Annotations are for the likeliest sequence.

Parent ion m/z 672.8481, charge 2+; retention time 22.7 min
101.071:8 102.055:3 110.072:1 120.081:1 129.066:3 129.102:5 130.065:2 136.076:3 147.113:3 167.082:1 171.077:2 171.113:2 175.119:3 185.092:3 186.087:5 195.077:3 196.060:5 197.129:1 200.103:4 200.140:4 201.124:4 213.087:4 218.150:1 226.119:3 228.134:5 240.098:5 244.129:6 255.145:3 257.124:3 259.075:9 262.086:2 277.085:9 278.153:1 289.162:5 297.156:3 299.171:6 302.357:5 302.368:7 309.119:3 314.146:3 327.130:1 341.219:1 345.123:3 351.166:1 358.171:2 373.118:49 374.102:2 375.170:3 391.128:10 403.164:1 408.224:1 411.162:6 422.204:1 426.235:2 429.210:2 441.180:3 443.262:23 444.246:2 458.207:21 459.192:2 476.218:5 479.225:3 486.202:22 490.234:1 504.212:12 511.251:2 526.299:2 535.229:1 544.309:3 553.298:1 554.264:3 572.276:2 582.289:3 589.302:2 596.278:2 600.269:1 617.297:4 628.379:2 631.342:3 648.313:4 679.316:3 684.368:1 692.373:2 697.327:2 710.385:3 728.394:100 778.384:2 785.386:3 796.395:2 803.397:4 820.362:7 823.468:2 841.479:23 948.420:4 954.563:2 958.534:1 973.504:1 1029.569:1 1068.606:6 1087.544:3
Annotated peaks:
| m/z | ion |
|---|---|
| 101.071 | Q immonium |
| 102.055 | a1+ |
| 129.102 | y1-H2O+ |
| 147.113 | y1+ |
| 167.082 | PS-H2O internal |
| 185.092 | PS internal |
| 200.103 | QA internal |
| 200.140 | y2-H2O+ |
| 201.124 | y2-NH3+ |
| 213.087 | b2-CH4SO+ |
| 218.150 | y2+ |
| 226.119 | PQ internal |
| 228.134 | NL internal |
| 259.075 | b2-H2O+ |
| 262.086 | M[Oxidation]N internal |
| 277.085 | b2+ |
| 297.156 | PQA internal |
| 327.130 | b3-CH4SO+ |
| 341.219 | NLL internal |
| 373.118 | b3-H2O+ |
| 374.102 | b3-NH3+ |
| 375.170 | M[Oxidation]NL internal |
| 391.128 | b3+ |
| 426.235 | y4-NH3+ |
| 443.262 | y4+ |
| 476.218 | a4+ |
| 486.202 | b4-H2O+ |
| 504.212 | b4+ |
| 511.251 | PSTPQ internal |
| 526.299 | y5-H2O+ |
| 544.309 | y5+ |
| 553.298 | b5-CH4SO+ |
| 582.289 | PSTPQA internal |
| 589.302 | a5+ |
| 600.269 | b5-NH3+ |
| 617.297 | b5+ |
| 631.342 | y6+ |
| 697.327 | b6-NH3+ |
| 710.385 | y7-H2O+ |
| 728.394 | y7+ |
| 823.468 | y8-H2O+ |
| 841.479 | y8+ |
| 954.563 | y9+ |
| 1068.606 | y10+ |
Likeliest peptide: EM[Oxidation]NLLPSTPQAK (prob. 99%)
Molecular formula: C57H97N15O20S; Calculated mass: 1343.6755 Da; Precursor mass error: +4.6 ppm; Matched intensity: 67%; Bonds covered: 9 of 11; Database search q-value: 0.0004; Source protein: 2Fe-2S iron-sulfur cluster binding domain-containing protein (JBK99_16090, A0AAN5Q3G8); Species: Legionella pneumophila; Measured neutral mass: 1343.682 Da; Order taken from the database: E1-M2, P9-Q10

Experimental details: The specimen is from Legionella pneumophila. Protein cleavage by trypsin. The spectra come from Q Exactive, and fragmentation was by HCD.